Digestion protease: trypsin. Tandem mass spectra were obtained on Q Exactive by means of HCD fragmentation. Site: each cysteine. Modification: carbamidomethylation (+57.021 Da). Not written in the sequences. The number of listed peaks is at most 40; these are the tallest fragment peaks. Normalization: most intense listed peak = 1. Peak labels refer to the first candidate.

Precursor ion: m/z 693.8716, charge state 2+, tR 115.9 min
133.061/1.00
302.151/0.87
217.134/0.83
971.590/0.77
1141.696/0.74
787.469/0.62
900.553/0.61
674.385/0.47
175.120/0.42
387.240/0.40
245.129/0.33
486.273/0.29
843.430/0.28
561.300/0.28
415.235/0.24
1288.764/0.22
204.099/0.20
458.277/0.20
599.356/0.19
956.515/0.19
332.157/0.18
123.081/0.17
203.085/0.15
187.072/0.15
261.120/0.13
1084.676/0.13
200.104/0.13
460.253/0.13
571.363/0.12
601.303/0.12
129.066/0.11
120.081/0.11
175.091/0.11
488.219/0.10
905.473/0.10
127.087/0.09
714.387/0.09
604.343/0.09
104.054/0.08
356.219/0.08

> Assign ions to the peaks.
133.061 → y1
302.151 → b3
843.430 → b8
204.099 → y2
956.515 → b9
332.157 → y4
203.085 → b2
187.072 → y2-17
261.120 → y3
200.104 → internal AGA
601.303 → b6
175.091 → a2
488.219 → b5
714.387 → b7
104.054 → Imm-M
356.219 → internal EIL

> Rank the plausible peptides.
MAVGEILEIVAGAN
Conf.: 0.99
Could also be: none

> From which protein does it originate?
Sulfur transfer protein SirA (MMJJ_12030, A0A2L1CB63), residues 109 to 122; it is shared, with other genes numbering 10.